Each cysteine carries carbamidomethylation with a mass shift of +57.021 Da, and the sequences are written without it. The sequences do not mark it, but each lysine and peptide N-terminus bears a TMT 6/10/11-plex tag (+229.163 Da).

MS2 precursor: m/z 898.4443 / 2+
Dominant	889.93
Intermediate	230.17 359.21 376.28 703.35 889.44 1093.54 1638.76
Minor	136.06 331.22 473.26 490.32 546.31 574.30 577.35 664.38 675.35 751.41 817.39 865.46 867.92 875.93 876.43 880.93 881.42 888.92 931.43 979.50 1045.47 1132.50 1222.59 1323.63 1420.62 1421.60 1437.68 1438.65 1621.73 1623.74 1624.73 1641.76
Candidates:
1. ENTENNNSSSNK: very strong, 99%
PTMs: only the fixed ones | Formula: C65[13C]8H120N20[15N]2O30 | Calculated mass: 1794.8750 Da | Matched intensity: 80% | Backbone bonds with an ion: 11 of 11 | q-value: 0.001 | Organism: Homo sapiens | Observed mass: 1794.874 Da
Assigned peaks: intact tag at 230.17 | a1+ at 331.22 | b1+ at 359.21 | y1+ at 376.28 | b2+ at 473.26 | y2+ at 490.32 | a3+ at 546.31 | b3+ at 574.30 | y3+ at 577.35 | y4+ at 664.38 | a4+ at 675.35 | b4+ at 703.35 | y5+ at 751.41 | b5+ at 817.39 | y6+ at 865.46 | precursor-H2O++ at 889.44 | precursor-NH3++ at 889.93 | b6+ at 931.43 | y7+ at 979.50 | b7+ at 1045.47 | y8+ at 1093.54 | b8+ at 1132.50 | y9+ at 1222.59 | y10+ at 1323.63 | b11+ at 1420.62 | y11+ at 1437.68

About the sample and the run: Material from Homo sapiens was analysed. Sample details: material: pituitary tumour tissue; clinical group: non-functioning pituitary tumour; extract: TiO2 phosphopeptide enrichment; tmt channels: non-invasive/non-recurrent (126), invasive (127, 129), recurrent (130); fraction: bRPLC fraction 8. Proteins were proteolysed with trypsin. Mass spectrometer LTQ Orbitrap, fragmentation HCD.